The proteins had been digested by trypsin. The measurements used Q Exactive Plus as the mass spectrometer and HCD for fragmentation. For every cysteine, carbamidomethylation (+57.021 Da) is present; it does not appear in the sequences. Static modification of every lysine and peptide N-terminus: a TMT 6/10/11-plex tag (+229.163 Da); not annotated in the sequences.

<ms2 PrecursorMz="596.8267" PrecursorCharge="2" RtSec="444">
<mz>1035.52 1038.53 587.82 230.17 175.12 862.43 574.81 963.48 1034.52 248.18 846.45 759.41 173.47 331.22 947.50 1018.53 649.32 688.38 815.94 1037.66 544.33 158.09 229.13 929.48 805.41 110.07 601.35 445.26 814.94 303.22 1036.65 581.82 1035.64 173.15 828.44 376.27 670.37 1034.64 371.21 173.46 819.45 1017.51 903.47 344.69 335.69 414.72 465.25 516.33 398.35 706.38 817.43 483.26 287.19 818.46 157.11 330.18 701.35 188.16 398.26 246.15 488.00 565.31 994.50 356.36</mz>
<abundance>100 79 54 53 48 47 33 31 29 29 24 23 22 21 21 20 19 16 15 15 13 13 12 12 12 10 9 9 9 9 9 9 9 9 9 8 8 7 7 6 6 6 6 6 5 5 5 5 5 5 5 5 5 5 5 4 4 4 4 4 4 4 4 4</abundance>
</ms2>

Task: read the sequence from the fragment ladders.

Precursor at m/z 596.8267 and 2+, hence neutral mass 1191.639 Da.

y ladder (C-terminus first), start = water + proton (19.018):
y1 175.12: +156.10 = R
y2 246.15: +71.03 = A
y? 649.32: +403.17 = an open gap
y? 805.41: +156.09 = maybe R, or G + V; order not shown
y? 862.43: +57.02 = G
From the final y ion to the full peptide (MH+): 330.22 = T with the terminal +229.16

For the b series, read from the N-terminus and start from a proton (1.007):
b1 331.22: +330.21 = T with the terminal +229.16
b? 445.26: +114.04 = a mass that would fit N, or G + G
b? 544.33: +99.07 = V
b? 601.35: +57.02 = G
b? 688.38: +87.03 = S
b? 759.41: +71.03 = A
b? 846.45: +87.04 = S
b? 947.50: +101.05 = T
b? 1018.53: +71.03 = A
From the final b ion to the whole peptide (MH+ minus water): 156.11 = R

Given the precursor mass, the b ion at 445.26 and the y ion at 805.41 break bonds that are 57.02 apart: G

Match: TGGVGSASTAR, calculated mass 1191.641 Da.

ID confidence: 99%
Ions assigned: 587.82 = parent-H2O++; 230.17 = tag ion; 175.12 = y1; 862.43 = y10; 846.45 = b8; 759.41 = b7; 331.22 = b1; 947.50 = b9; 1018.53 = b10; 649.32 = y7; 688.38 = b6; 544.33 = b4; 158.09 = y1-NH3; 229.13 = y2-NH3; 929.48 = b9-H2O; 805.41 = y9; 601.35 = b5; 445.26 = b3; 303.22 = a1; 828.44 = b8-H2O; 670.37 = b6-H2O; 516.33 = a4; 818.46 = a8; 157.11 = y1-H2O; 330.18 = y3-NH3; 246.15 = y2